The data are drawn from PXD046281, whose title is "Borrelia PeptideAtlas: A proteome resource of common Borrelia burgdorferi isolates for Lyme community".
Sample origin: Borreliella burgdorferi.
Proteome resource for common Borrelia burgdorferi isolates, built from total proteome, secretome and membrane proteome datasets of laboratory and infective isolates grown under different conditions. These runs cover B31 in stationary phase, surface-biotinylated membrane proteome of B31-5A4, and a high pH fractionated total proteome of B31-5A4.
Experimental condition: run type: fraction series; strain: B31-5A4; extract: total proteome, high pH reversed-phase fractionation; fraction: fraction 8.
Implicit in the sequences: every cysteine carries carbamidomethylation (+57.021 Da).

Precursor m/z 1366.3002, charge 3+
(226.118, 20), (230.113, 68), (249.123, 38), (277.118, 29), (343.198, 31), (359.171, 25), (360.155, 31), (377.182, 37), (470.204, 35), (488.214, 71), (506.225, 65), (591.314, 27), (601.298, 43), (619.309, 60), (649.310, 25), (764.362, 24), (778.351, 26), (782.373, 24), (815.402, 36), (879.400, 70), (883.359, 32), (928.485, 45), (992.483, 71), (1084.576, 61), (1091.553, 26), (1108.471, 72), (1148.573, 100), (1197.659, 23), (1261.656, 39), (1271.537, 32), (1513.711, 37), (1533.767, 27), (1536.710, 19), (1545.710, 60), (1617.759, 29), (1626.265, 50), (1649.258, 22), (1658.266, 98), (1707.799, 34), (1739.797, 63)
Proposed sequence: unidentified
Measured neutral mass: 4095.879 Da